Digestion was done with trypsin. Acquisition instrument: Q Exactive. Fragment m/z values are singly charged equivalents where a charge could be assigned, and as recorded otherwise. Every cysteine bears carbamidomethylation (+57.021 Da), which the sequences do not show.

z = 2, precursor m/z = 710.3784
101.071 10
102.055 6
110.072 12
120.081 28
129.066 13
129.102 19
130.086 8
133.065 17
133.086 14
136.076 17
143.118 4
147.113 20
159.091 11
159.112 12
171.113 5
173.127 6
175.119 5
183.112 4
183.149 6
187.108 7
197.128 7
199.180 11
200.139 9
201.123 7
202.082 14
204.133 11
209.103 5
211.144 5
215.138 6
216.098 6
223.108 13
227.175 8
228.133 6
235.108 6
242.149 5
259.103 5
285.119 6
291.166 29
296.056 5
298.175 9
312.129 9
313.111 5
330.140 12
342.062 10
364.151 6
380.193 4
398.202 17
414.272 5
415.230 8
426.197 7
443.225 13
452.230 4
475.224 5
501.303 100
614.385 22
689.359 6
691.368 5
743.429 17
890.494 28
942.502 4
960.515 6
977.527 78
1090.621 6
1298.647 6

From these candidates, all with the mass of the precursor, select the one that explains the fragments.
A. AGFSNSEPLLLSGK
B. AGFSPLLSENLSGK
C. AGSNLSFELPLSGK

C, namely AGSNLSFELPLSGK.

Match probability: 99%
Labelled peaks:
501.303 → y5
977.527 → y9
291.166 → y3
890.494 → y8
120.081 → imm(F)
614.385 → y6
147.113 → y1
129.102 → y1-H2O
743.429 → y7
202.082 → internal SN
443.225 → b5
129.066 → b2
330.140 → b4
204.133 → y2
101.071 → a2
298.175 → internal PLS
200.139 → internal NL-CO
312.129 → b4-H2O
130.086 → y1-NH3
415.230 → a5
187.108 → y2-NH3
426.197 → b5-NH3
201.123 → internal LS
102.055 → imm(E)
173.127 → internal LS-CO
228.133 → internal NL
183.149 → internal LP-CO
364.151 → internal SFE
216.098 → b3
1090.621 → y10
235.108 → internal SF
313.111 → b4-NH3
259.103 → internal GSN
211.144 → internal LP
183.112 → internal LS-H2O